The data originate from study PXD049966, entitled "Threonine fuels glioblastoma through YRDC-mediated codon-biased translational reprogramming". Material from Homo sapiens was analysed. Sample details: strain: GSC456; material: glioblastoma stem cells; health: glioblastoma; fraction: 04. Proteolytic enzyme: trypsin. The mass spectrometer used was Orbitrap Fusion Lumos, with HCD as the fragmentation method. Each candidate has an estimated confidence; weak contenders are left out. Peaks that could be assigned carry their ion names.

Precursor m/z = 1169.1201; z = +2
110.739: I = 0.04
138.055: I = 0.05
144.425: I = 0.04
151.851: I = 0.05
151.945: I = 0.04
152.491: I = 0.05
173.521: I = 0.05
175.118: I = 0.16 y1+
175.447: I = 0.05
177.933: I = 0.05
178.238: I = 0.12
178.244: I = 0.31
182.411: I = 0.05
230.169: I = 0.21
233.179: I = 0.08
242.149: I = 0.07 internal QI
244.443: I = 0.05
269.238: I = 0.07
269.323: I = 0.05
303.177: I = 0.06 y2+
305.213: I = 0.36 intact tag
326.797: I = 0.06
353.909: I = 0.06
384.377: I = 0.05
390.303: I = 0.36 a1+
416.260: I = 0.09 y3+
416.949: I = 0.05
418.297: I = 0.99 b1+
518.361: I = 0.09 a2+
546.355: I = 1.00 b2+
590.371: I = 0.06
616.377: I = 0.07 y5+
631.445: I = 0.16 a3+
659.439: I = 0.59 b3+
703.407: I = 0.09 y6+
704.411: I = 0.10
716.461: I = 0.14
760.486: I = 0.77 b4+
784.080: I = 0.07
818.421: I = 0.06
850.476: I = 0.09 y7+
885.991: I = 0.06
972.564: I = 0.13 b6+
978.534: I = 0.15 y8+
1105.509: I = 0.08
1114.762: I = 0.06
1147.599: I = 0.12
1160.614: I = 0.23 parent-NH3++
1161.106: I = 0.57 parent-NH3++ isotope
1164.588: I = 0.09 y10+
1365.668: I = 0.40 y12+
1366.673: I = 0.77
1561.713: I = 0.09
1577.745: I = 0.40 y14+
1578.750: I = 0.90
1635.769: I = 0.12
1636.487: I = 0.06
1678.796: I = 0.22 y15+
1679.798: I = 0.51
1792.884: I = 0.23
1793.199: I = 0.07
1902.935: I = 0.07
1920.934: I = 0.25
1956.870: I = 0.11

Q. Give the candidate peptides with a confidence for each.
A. [TMTpro]-LQITPDSNGEQFSSLIQR (0.99)

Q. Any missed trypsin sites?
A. None.